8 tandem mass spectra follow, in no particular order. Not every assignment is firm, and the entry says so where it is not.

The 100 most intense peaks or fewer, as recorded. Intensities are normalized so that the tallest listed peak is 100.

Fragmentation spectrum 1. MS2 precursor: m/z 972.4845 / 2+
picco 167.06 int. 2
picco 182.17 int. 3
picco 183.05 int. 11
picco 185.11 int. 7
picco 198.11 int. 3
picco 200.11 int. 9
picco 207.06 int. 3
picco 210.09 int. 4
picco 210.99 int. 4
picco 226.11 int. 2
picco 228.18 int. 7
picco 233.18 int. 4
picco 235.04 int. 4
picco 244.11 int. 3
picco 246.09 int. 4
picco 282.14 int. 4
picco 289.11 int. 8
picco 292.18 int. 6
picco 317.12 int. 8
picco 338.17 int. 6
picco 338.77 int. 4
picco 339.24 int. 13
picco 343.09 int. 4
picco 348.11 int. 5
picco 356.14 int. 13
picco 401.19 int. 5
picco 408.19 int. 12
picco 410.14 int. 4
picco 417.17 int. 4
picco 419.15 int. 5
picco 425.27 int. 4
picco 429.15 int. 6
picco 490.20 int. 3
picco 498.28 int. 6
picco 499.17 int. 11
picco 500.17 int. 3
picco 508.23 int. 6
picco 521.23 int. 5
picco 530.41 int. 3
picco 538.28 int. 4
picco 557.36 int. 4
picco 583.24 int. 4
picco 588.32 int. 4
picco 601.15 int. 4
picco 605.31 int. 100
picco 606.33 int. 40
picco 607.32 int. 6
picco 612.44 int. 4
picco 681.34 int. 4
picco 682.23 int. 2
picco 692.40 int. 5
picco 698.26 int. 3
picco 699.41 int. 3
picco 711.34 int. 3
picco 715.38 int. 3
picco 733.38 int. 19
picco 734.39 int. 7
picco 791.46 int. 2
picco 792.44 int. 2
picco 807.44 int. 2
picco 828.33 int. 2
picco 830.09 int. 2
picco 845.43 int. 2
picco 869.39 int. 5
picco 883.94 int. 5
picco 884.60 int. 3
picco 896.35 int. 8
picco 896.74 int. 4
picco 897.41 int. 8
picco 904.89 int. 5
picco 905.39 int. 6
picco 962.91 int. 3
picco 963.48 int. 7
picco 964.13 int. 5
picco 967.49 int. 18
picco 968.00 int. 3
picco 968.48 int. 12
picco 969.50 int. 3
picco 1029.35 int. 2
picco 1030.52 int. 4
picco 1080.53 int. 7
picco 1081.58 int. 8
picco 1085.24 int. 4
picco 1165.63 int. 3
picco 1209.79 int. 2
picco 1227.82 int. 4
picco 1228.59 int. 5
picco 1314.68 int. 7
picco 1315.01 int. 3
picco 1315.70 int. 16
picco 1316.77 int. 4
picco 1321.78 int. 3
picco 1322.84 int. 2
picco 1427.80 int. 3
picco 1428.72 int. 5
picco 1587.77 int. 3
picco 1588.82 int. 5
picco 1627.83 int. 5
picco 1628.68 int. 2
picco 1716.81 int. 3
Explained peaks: none made
Sequence: none found

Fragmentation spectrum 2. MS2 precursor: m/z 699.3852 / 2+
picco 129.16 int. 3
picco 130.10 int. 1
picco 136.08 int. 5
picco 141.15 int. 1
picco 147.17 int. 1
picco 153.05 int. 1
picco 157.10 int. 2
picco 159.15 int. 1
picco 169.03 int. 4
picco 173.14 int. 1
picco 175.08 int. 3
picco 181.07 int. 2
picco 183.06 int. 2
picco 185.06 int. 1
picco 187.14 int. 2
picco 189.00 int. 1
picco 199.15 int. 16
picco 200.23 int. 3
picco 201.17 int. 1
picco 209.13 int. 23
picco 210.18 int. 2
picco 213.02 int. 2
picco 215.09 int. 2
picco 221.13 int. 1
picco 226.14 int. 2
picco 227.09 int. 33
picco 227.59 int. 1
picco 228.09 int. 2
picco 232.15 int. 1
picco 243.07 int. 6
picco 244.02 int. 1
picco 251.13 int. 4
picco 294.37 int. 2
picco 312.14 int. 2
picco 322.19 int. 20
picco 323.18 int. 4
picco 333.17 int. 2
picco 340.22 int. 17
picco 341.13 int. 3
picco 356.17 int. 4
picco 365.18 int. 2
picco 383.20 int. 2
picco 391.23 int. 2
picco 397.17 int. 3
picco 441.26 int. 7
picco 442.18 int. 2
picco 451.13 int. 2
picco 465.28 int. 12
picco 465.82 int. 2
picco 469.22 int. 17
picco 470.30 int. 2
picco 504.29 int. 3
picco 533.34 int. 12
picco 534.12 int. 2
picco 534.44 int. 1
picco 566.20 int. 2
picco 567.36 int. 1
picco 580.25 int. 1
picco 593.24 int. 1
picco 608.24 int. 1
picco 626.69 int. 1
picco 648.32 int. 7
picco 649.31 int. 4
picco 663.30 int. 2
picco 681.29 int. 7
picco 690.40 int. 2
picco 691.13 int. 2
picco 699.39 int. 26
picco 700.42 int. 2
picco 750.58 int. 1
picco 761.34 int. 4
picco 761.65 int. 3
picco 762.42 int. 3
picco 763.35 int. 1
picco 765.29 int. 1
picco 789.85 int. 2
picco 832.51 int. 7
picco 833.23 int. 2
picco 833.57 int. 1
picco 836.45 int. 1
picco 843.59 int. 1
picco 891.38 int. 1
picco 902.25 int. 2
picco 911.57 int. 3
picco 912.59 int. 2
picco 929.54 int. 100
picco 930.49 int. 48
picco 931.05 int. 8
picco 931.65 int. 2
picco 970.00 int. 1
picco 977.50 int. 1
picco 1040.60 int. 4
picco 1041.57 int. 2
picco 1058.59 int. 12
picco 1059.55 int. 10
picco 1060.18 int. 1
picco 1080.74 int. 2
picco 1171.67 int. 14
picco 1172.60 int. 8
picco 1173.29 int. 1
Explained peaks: 175.08: y1; 199.15: a2; 209.13: b2-H2O; 215.09: y2-NH3; 227.09: b2; 322.19: b3-H2O; 333.17: y3; 340.22: b3; 441.26: a4; 465.28: y9²⁺; 469.22: b4; 470.30: b4+i; 533.34: y5; 648.32: y6; 649.31: y6+i; 832.51: y8; 911.57: y9-H2O; 929.54: y9; 930.49: y9+i; 1040.60: y10-H2O; 1058.59: y10; 1059.55: y10+i; 1171.67: y11; 1172.60: y11+i
Sequence: [Delta:H(2)C(2)]-LSLEPAIDSITGR
How sure: highly likely, 85%
Competing matches: none in contention
Modifications: an acetaldehyde adduct on the N-terminus; Mass error: -0.2 ppm; Cleavages seen: 8 of 12; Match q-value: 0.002

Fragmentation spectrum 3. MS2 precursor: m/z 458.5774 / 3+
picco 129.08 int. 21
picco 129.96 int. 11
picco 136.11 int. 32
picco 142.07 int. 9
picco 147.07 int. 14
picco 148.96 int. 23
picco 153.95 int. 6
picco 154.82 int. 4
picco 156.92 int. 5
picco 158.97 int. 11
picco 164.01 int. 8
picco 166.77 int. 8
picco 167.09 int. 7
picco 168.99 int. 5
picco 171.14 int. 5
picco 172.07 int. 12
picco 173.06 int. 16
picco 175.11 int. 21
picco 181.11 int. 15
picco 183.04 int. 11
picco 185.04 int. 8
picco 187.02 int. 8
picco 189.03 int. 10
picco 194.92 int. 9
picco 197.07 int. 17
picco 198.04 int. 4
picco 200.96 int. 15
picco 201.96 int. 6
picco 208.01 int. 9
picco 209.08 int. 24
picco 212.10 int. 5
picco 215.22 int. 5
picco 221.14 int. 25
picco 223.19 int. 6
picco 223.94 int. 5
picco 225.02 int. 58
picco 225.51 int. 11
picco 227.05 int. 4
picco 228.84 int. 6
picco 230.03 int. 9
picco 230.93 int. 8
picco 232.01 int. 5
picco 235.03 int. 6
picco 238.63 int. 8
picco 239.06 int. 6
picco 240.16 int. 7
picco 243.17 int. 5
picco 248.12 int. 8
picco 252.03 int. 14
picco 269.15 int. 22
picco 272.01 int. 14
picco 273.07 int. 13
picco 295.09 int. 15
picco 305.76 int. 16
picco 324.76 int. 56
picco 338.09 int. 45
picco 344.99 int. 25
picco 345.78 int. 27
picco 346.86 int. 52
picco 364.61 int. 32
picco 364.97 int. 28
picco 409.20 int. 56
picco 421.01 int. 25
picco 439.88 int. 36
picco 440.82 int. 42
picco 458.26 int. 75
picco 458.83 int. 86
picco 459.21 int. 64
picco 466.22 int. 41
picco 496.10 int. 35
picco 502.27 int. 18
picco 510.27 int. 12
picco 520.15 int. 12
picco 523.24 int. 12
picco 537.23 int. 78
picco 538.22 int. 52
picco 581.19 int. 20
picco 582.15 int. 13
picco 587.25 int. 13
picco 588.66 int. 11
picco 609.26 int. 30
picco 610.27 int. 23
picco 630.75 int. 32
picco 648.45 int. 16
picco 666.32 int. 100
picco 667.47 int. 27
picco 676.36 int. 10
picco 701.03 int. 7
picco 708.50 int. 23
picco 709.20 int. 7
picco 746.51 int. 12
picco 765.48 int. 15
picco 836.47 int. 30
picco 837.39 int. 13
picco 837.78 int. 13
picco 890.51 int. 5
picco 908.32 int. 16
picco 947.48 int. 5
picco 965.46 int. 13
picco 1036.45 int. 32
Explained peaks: 129.08: y1-H2O; 136.11: Y immonium; 147.07: y1; 173.06: a2; 183.04: b2-H2O; 269.15: y4²⁺; 338.09: b3; 345.78: b7-H2O²⁺; 409.20: b4; 466.22: y3; 520.15: b5-H2O or y4-NH3; 537.23: y4; 587.25: y10²⁺; 609.26: b6; 630.75: y11²⁺; 666.32: y5; 667.47: y5+i; 765.48: y6; 836.47: y7; 908.32: b9; 947.48: y8-H2O; 965.46: y8; 1036.45: y9
Sequence: ISHAEAVEAYRK
How sure: almost certain, 99%
Competing matches: none in contention
Modifications: none; Mass error: +0.3 ppm; Cleavages seen: 10 of 11; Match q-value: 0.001

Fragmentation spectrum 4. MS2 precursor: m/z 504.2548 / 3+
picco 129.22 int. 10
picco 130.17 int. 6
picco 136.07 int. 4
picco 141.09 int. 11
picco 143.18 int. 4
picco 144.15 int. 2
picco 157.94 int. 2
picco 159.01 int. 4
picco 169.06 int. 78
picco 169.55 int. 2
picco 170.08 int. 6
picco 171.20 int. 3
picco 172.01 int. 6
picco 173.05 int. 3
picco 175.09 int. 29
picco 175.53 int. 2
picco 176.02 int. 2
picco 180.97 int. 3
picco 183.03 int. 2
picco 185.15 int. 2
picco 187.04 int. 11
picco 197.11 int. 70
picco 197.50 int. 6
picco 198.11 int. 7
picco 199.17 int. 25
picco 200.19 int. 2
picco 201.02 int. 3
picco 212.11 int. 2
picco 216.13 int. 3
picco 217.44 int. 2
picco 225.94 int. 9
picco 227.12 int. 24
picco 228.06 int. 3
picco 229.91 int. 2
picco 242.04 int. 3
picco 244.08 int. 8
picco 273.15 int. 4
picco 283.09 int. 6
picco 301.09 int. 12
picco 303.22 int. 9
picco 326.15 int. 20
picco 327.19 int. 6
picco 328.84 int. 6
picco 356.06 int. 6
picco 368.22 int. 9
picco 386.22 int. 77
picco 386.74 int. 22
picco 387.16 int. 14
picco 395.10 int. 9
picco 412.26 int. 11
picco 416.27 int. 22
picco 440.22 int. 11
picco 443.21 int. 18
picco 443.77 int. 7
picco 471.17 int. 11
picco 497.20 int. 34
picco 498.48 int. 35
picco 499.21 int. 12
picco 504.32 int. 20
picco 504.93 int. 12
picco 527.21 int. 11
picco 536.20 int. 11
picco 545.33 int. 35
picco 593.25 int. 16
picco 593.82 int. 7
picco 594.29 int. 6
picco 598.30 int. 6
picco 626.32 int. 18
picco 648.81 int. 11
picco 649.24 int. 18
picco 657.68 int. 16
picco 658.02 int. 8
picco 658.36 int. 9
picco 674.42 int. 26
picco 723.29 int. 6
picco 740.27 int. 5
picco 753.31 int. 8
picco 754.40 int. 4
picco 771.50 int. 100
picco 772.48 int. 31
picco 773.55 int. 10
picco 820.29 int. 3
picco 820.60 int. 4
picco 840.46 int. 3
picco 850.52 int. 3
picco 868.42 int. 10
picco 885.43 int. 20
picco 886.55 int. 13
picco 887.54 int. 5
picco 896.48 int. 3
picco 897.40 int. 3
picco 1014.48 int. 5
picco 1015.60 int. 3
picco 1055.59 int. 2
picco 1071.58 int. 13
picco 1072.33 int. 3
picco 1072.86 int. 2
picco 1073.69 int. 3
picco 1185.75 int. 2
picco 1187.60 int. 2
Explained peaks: 169.06: a2; 175.09: y1; 197.11: b2; 273.15: y4²⁺; 303.22: y2; 326.15: b3; 386.22: y6²⁺; 416.27: y3; 440.22: b4; 443.21: y7²⁺; 497.20: b5; 498.48: p-H2O³⁺; 527.21: y9-H2O²⁺ or y4-H2O; 536.20: y9²⁺; 545.33: y4; 593.25: y10²⁺; 626.32: b6; 648.81: y11-H2O²⁺; 657.68: y11²⁺; 674.42: y5; 723.29: b7-NH3; 740.27: b7; 771.50: y6; 772.48: y6+i; 820.29: b8-NH3; 868.42: y7-NH3; 885.43: y7; 886.55: y7+i; 1014.48: y8; 1015.60: y8+i; 1071.58: y9
Sequence: [Delta:H(2)C(2)]-VAENGENPEELKR
How sure: highly likely, 90%
Competing matches: none in contention
Modifications: an acetaldehyde adduct on the N-terminus; Mass error: +0.2 ppm; Cleavages seen: 11 of 12; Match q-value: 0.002

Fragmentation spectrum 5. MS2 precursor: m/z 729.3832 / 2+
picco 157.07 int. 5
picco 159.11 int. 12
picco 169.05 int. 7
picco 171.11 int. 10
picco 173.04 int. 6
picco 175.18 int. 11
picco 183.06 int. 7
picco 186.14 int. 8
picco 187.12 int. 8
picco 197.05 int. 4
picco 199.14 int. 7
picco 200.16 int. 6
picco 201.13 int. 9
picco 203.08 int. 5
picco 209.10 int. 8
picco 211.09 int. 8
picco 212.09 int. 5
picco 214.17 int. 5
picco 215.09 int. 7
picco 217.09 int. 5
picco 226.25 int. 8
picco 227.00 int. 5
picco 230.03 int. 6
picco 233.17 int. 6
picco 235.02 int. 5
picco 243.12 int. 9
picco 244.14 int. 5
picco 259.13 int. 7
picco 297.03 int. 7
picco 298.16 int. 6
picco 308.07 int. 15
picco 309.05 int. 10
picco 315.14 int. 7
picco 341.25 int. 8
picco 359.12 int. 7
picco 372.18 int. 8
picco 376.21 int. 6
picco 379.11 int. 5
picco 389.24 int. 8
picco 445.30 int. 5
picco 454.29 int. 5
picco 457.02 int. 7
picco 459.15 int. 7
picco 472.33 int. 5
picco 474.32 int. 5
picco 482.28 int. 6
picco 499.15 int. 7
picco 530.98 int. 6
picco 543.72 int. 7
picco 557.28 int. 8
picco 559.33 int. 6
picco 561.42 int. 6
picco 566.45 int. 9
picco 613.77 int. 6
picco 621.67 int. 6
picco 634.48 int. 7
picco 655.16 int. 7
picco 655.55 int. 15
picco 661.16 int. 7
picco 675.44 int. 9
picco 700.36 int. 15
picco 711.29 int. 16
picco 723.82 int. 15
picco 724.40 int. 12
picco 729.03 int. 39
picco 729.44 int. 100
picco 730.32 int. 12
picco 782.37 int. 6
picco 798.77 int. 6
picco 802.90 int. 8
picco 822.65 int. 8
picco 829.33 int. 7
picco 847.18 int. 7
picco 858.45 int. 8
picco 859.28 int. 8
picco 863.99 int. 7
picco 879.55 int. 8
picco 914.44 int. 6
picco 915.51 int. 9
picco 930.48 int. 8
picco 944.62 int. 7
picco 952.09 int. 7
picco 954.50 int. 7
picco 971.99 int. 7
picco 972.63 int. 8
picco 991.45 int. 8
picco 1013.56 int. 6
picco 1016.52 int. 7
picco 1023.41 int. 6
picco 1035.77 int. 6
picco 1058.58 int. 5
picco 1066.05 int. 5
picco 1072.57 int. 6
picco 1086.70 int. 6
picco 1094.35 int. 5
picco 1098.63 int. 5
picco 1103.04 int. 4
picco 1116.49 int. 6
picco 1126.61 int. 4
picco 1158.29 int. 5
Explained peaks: 175.18: y1; 259.13: b2; 372.18: b3; 858.45: b7; 859.28: y7; 972.63: y8; 1072.57: b9; 1086.70: y9
Sequence: [Delta:H(2)C(2)]-MTLNLC[Carbamidomethyl]VLTPNR
How sure: less likely, 30%
Competing matches: none in contention

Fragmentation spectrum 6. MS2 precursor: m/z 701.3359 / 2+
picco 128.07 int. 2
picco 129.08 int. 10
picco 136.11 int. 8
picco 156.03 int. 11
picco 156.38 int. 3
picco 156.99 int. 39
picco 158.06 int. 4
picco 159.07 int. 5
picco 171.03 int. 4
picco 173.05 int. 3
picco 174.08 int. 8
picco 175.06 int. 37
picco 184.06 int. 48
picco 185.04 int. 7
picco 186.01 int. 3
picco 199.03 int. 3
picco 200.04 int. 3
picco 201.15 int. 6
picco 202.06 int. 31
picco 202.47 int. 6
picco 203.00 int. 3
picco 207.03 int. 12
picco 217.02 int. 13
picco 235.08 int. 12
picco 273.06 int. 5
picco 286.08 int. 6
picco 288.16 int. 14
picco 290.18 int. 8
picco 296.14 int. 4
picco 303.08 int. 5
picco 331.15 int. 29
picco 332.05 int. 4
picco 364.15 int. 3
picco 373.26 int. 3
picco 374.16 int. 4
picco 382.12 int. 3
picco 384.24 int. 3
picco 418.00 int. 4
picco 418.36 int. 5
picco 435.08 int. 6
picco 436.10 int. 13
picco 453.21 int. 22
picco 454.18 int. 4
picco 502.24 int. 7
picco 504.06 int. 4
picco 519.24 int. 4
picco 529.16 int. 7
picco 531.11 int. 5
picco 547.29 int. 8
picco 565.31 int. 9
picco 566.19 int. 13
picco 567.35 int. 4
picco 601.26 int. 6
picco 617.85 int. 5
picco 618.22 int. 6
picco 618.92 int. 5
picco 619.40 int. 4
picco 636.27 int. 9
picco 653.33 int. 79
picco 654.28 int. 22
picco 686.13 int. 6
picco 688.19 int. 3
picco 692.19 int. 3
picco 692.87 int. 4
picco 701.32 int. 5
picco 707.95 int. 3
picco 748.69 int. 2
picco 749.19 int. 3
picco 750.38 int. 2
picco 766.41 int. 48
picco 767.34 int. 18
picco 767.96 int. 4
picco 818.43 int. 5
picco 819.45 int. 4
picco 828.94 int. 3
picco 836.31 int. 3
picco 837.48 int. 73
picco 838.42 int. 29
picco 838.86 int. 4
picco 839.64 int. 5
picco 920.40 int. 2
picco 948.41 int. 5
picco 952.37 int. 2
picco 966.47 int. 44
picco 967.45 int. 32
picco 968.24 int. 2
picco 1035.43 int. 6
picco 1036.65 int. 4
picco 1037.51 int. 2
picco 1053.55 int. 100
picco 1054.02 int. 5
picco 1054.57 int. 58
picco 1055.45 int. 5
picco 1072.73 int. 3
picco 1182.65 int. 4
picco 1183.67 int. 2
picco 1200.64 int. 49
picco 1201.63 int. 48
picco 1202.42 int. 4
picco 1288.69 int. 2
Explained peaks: 136.11: Y immonium; 174.08: a2; 175.06: y1; 184.06: b2-H2O; 202.06: b2; 290.18: y2; 331.15: b3-H2O; 436.10: b4; 453.21: y3; 454.18: y3+i; 547.29: b5-H2O; 565.31: b5; 566.19: y4; 567.35: y4+i; 618.22: b6-H2O; 636.27: b6; 653.33: y5; 654.28: y5+i; 766.41: y6; 767.34: y6+i; 818.43: b8-H2O; 836.31: b8; 837.48: y7; 838.42: y7+i; 948.41: y8-H2O; 966.47: y8; 967.45: y8+i; 1035.43: y9-H2O; 1053.55: y9; 1182.65: y10-H2O; 1183.67: y10-H2O+i; 1200.64: y10
Sequence: [Carbamidomethyl]-GSFSEALSLYDR
How sure: more likely than not, 70%
Competing matches: none in contention

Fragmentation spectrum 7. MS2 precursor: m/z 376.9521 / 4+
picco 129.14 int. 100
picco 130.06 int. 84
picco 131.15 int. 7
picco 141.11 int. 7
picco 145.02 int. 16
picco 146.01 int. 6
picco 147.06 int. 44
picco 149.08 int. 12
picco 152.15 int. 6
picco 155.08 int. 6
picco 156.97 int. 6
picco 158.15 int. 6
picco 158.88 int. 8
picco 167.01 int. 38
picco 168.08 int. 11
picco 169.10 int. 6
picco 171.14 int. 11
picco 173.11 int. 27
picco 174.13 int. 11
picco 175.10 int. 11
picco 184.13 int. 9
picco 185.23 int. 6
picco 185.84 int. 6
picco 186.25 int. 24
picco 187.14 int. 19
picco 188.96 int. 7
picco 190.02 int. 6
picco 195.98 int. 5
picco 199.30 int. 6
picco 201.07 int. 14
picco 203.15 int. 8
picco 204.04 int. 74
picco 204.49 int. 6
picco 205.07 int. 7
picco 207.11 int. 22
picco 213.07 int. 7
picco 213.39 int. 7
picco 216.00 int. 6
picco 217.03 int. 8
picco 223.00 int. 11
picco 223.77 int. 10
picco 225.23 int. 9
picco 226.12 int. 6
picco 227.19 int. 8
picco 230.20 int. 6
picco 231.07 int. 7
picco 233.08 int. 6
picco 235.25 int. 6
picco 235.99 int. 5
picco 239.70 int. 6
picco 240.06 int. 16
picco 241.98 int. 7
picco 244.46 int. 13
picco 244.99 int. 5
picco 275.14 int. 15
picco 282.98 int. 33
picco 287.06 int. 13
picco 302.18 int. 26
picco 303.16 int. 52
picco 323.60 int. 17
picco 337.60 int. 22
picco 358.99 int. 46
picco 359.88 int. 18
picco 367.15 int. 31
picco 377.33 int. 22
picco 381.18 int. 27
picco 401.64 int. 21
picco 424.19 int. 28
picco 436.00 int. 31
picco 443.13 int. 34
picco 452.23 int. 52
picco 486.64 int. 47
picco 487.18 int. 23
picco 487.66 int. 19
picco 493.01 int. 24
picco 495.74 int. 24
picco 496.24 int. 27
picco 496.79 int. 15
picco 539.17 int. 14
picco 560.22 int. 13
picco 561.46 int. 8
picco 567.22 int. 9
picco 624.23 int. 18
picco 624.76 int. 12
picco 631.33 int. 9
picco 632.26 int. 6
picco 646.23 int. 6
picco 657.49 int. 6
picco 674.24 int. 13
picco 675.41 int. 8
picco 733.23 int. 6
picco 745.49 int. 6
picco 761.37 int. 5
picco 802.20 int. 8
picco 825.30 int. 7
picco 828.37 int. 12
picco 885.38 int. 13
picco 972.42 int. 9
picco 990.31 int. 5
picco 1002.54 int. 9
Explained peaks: none made
Sequence: unassigned

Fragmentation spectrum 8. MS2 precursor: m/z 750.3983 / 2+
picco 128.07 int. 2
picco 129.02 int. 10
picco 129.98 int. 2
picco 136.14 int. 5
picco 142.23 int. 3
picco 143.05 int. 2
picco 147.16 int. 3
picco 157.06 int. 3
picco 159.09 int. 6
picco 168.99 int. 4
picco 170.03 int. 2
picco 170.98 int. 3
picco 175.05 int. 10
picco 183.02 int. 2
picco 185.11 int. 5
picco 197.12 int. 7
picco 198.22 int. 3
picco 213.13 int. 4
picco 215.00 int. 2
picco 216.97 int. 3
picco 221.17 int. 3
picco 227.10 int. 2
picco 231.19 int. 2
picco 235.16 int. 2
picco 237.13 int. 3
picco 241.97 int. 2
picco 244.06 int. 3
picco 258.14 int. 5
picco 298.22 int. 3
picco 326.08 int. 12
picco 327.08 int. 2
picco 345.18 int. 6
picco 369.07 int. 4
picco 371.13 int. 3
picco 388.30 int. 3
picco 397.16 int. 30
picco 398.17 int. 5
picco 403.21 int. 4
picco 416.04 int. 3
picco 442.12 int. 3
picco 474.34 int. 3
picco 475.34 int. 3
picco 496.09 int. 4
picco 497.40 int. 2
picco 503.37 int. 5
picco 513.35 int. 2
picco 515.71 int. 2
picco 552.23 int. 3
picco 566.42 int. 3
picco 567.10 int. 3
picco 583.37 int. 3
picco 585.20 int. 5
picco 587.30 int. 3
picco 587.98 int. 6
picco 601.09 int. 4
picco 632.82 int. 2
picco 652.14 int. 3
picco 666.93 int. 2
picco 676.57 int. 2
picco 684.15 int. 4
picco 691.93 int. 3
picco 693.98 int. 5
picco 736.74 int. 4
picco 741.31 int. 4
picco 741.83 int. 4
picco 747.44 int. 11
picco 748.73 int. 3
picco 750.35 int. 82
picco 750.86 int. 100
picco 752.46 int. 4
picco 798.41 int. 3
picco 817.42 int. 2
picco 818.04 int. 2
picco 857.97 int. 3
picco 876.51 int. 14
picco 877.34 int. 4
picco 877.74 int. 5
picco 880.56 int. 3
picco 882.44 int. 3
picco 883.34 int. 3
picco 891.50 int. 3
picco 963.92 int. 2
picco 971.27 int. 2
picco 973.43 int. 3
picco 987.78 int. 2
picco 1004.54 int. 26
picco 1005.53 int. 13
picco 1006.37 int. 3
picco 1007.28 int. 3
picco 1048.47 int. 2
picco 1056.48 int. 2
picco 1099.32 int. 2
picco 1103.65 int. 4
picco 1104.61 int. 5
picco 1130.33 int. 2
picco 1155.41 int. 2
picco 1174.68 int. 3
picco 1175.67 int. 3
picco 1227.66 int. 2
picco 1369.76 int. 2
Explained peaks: 157.06: y1-H2O; 168.99: a2; 175.05: y1; 197.12: b2; 298.22: a3; 326.08: b3; 345.18: y3; 397.16: b4; 398.17: b4+i; 474.34: y4; 496.09: b5; 552.23: y9²⁺; 587.30: y5; 587.98: y10²⁺; 741.31: p-H2O²⁺; 747.44: y6; 876.51: y7; 877.34: y7+i; 1004.54: y8; 1005.53: y8+i; 1103.65: y9; 1155.41: b10; 1174.68: y10; 1175.67: y10+i
Sequence: [Delta:H(2)C(2)]-LGEAVKEC[Carbamidomethyl]LEAVR
How sure: more likely than not, 80%
Competing matches: none in contention

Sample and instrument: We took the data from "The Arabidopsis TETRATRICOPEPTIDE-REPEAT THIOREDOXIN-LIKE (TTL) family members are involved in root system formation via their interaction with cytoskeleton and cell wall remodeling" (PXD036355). Organism of origin: Arabidopsis thaliana. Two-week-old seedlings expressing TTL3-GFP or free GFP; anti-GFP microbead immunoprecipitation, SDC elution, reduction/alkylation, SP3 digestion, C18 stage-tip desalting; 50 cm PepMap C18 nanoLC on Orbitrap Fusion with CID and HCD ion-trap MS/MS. Peptides were produced with trypsin as the protease. The measurements were made on Orbitrap Fusion. Fragments were measured at unit resolution, so match them within 0.5 m/z.